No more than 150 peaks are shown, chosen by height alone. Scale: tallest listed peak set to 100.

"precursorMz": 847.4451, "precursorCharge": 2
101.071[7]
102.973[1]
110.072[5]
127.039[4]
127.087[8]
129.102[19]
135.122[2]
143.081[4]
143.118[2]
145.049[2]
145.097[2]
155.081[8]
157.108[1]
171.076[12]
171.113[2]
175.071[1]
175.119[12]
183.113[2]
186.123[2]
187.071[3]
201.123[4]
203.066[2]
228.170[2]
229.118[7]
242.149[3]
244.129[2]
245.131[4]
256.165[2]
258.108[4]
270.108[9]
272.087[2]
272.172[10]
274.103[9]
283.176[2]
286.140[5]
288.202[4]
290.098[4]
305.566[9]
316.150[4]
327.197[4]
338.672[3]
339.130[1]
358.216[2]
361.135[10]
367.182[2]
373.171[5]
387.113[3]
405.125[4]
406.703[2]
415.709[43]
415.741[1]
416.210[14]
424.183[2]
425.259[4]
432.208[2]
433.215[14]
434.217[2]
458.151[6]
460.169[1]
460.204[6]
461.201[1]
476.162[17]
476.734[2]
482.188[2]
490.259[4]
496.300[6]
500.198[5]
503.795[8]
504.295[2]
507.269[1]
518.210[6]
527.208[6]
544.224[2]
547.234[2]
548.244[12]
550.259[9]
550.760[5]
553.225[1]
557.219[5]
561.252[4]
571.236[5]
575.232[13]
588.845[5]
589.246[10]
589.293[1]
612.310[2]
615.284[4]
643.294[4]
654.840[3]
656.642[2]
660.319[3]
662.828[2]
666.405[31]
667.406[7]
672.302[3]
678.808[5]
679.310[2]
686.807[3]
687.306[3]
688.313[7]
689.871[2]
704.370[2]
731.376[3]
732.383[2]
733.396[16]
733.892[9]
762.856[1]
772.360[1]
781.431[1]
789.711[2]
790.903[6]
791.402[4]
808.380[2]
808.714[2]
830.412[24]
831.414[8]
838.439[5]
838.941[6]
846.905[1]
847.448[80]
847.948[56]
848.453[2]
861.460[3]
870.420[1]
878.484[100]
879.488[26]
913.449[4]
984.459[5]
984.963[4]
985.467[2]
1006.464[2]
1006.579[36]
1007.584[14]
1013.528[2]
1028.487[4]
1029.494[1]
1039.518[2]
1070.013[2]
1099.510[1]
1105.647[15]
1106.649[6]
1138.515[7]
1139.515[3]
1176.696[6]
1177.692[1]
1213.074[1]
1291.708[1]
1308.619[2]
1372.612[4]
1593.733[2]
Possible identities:
1) IDSSDAVKPDGIAHIR | confident
Modified residues: none
Chemical formula: C72H120N22O25
Mass error: -2.3 ppm
Bonds covered: 14 of 15
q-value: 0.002
Protein: Collagen alpha-3(VI) chain (Col6a3, E9PWQ3)
Termini: one end was not made by the enzyme
Identified fragments:
* 110.072 = imm. H
* 143.118 = int AV-CO
* 157.108 = y1-H2O
* 171.113 = int AV
* 175.071 = int SS
* 175.119 = y1
* 187.071 = int DA
* 201.123 = a2
* 203.066 = int DS
* 228.170 = int VK
* 229.118 = b2
* 242.149 = int GIA
* 270.108 = int PDG
* 272.087 = int DSS-H2O
* 274.103 = int SDA
* 286.140 = int DAV
* 288.202 = y2
* 290.098 = int DSS
* 316.150 = b3
* 361.135 = int SSDA
* 373.171 = int SDAV
* 405.125 = int DSSD
* 425.259 = y3
* 496.300 = y4
* 500.198 = b5-H2O
* 503.795 = y9 2+
* 504.295 = y9 2+ iso1
* 518.210 = b5
* 561.252 = a6
* 571.236 = b6-H2O
* 588.845 = y11 2+
* 589.246 = b6
* 660.319 = a7
* 666.405 = y6
* 667.406 = y6 iso1
* 688.313 = b7
* 689.871 = y13 2+
* 733.396 = y14 2+
* 733.892 = y14 2+ iso1
* 781.431 = y7
* 790.903 = y15 2+
* 791.402 = y15 2+ iso1
* 838.439 = precursor-H2O 2+
* 838.941 = precursor-NH3 2+
* 847.448 = precursor 2+
* 847.948 = precursor 2+ iso1
* 848.453 = precursor 2+ iso2
* 861.460 = y8-NH3
* 878.484 = y8
* 879.488 = y8 iso1
* 1006.579 = y9
* 1007.584 = y9 iso1
* 1028.487 = b10
* 1029.494 = b10 iso1
* 1105.647 = y10
* 1106.649 = y10 iso1
* 1176.696 = y11
* 1177.692 = y11 iso1
* 1291.708 = y12

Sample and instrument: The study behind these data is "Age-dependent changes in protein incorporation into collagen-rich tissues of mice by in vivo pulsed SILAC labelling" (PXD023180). Species of origin: Mus musculus. Experimental condition: treatment: pulsed SILAC heavy lysine diet. Proteins were proteolysed with trypsin. Dissociation method: HCD.